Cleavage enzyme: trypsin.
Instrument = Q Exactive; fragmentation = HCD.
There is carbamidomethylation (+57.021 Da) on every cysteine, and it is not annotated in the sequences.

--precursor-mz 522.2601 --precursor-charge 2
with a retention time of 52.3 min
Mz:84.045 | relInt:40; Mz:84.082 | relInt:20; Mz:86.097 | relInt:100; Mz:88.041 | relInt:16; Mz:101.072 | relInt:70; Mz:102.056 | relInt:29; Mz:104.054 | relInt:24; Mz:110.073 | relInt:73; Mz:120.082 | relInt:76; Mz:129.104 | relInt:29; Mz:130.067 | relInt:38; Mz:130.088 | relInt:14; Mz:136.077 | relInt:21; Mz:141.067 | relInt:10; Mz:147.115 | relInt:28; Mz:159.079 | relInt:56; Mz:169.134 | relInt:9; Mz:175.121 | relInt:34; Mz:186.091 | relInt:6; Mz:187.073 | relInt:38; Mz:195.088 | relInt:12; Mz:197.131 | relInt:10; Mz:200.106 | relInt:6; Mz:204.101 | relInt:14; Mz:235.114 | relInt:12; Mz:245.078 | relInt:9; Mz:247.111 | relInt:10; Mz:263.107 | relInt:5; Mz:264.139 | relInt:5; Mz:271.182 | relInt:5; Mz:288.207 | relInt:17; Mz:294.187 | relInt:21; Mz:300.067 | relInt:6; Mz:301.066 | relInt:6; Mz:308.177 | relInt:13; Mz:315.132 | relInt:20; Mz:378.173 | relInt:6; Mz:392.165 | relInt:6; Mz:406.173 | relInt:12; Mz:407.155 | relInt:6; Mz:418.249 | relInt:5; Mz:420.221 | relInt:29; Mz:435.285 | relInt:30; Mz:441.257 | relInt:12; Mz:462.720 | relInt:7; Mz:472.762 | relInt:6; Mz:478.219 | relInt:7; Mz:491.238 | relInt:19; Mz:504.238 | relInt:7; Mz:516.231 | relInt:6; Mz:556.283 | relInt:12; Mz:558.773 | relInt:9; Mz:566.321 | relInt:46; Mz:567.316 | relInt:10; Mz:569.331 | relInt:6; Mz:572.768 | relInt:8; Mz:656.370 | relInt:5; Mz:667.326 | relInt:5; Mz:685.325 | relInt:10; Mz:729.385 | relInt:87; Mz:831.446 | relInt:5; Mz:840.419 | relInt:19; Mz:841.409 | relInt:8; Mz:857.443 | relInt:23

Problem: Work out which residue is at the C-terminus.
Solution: R, that is, arginine.

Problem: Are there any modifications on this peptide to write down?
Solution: None to report.

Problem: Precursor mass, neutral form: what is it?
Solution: Taking the proton mass 1.00728 off the m/z and then multiplying by 2 gives 1042.506 Da.

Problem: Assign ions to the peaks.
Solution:
m/z 175.121: y1
m/z 288.207: y2
m/z 566.321: y4
m/z 729.385: y5
m/z 857.443: y6
m/z 187.073: b2
m/z 315.132: b3
m/z 271.182: y2-NH3
m/z 418.249: y3-NH3
m/z 840.419: y6-NH3
m/z 88.041: a1
m/z 159.079: a2
m/z 200.106: int. AQ
m/z 84.045: Q-NH3 immonium
m/z 86.097: L/I immonium
m/z 101.072: Q immonium
m/z 104.054: M immonium
m/z 120.082: F immonium
m/z 136.077: Y immonium

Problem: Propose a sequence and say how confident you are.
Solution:
#1 DAQYMFLR, very strong, 98%

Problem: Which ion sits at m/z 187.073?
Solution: Identity of m/z 187.073: b2 - the first 2 residues (DA), charge 1+.

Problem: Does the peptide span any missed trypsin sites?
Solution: It has none.